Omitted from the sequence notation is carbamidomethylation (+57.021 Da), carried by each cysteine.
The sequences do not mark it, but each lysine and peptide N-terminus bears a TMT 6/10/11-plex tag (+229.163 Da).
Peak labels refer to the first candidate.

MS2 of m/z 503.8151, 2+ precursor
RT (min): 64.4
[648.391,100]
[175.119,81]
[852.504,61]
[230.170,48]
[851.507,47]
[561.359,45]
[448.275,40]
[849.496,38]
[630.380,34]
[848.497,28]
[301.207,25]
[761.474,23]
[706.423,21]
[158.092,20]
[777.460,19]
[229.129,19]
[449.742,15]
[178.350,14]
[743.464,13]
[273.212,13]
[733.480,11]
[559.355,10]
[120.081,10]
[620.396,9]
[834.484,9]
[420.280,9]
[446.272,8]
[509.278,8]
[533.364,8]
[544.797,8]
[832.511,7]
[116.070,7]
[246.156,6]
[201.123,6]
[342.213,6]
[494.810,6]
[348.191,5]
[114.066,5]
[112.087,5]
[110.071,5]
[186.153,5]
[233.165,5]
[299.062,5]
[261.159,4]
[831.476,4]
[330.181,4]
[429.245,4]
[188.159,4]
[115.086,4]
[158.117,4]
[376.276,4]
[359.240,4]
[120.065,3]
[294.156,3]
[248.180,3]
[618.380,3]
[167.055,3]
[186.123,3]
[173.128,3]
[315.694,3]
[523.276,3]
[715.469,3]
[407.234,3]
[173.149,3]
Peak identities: 112.087 imm R-NH3 | 120.081 imm F | 158.092 y1-NH3 | 173.128 int LS-CO | 175.119 y1 | 201.123 int LS | 229.129 y2-NH3 | 230.170 tag ion | 233.165 int FL-CO | 246.156 y2 | 261.159 int FL | 273.212 a1 | 301.207 b1 | 330.181 int FLS-H2O | 342.213 y3-NH3 | 348.191 int FLS | 359.240 y3 | 420.280 a2 | 429.245 y4-NH3 | 446.272 y4 | 448.275 b2 | 494.810 parent-H2O^2 | 533.364 a3 | 559.355 y5 | 561.359 b3 | 620.396 a4 | 630.380 b4-H2O | 648.391 b4 | 706.423 y6 | 733.480 a5 | 743.464 b5-H2O | 761.474 b5 | 832.511 b6
Rank 1: AFLSLAR
Reliability: 0.99
Elemental formula: C44[13C]4H80N11[15N]O11 | Calculated mass: 1005.6174 Da | Error: -1.7 ppm | Neutral mass: 1005.616 Da | Stretches of unproven order: none

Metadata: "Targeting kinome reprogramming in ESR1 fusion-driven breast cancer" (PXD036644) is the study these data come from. The study's record names Homo sapiens and Mus musculus. Sample conditions: material: patient-derived xenograft tumor; clinical group: ER-positive breast cancer; fraction: 04. Proteolytic enzyme: trypsin. Spectra from LTQ Orbitrap, fragmentation method HCD.